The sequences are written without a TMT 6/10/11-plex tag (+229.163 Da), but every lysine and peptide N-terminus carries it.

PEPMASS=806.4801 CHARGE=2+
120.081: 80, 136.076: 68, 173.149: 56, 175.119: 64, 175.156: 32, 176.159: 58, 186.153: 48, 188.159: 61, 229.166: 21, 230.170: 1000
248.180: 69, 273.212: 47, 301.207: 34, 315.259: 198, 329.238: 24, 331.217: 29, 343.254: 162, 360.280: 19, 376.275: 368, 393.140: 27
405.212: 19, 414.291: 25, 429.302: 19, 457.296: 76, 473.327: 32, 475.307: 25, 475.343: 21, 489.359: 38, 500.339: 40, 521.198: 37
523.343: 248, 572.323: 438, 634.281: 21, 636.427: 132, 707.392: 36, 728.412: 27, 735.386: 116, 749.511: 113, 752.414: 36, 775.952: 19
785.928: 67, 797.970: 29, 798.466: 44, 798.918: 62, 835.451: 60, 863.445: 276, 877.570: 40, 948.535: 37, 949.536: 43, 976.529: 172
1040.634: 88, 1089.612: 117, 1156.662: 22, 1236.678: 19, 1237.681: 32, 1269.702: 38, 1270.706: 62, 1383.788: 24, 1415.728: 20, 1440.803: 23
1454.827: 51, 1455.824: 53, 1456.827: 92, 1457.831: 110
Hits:
  INDYQLLFK | 99%
Chemical formula: C71[13C]8H124N14[15N]2O19
Error: +1.2 ppm
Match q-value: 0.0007
From protein: Protein Obscurin (Obsc, A8DYP0)
Protein positions: 223-231
Precursor neutral mass: 1610.946 Da
Stretches of unproven order: none
Annotation: y1 376.275 | y2 523.343 | y3 636.427 | y4 749.511 | y5 877.570 | y6 1040.634 | y8 1269.702 | b1 343.254 | b2 457.296 | b3 572.323 | b4 735.386 | b5 863.445 | b6 976.529 | b7 1089.612 | b8 1236.678 | a1 315.259 | a2 429.302 | a4 707.392 | a5 835.451 | a6 948.535 | p-NH3++ 797.970 | int(NDY) 393.140 | int(YQL) 405.212 | int(NDYQ) 521.198 | imm. F 120.081 | imm. Y 136.076 | tag ion 230.170 | p-NH3++ isotope 798.466 | a6 isotope 949.536

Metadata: Sample from Drosophila melanogaster. Recorded for this sample: run type: fraction series; strain: w1118; material: thorax (skeletal muscle), male; mixed conditions: age 1 week and 8 weeks; fraction: 7. Cleavage enzyme: trypsin. Mass spectrometer: Orbitrap Fusion. Fragmentation method: HCD.